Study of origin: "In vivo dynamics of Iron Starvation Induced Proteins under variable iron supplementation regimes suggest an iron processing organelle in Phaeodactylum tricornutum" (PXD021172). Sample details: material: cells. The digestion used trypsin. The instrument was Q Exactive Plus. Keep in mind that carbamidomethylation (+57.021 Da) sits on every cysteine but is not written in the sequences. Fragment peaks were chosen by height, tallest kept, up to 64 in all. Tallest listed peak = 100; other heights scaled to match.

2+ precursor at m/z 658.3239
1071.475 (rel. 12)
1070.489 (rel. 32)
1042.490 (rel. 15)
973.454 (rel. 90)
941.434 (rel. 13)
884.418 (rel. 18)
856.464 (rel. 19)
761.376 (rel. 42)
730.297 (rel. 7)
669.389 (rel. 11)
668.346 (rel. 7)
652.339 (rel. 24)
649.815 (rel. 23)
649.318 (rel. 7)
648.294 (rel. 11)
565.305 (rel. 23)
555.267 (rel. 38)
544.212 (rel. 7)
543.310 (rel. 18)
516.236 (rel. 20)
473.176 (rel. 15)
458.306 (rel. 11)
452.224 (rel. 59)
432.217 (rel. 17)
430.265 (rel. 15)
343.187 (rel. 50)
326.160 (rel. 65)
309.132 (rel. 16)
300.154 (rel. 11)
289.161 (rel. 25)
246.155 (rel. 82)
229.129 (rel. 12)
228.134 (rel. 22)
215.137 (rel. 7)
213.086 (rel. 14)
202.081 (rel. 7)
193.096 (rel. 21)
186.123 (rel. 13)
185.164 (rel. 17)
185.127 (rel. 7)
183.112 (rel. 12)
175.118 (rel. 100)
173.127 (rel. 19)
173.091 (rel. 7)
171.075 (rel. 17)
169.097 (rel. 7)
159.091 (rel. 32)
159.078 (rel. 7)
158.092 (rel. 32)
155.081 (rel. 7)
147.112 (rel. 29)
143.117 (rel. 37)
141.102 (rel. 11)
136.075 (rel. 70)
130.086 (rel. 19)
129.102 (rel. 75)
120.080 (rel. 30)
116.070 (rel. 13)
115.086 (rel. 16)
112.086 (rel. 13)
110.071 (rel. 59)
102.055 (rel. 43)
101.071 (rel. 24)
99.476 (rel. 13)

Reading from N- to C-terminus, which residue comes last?
Residue: arginine (R).

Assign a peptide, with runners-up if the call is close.
WRPDLSEGEAR
Certainty: very strong, 99%

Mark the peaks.
175.118: y1; 246.155: y2; 432.217: y4; 648.294: y6; 761.376: y7; 973.454: y9; 343.187: b2; 555.267: b4; 668.346: b5; 884.418: b7; 941.434: b8; 1070.489: b9; 158.092: y1-NH3; 229.129: y2-NH3; 326.160: b2-NH3; 1042.490: a9; 649.318: p-H2O²⁺; 649.815: p-NH3²⁺; 213.086: internal PD; 102.055: imm E; 112.086: imm R-NH3; 159.091: imm W

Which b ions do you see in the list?
b2, b4, b5, b7, b8 and b9.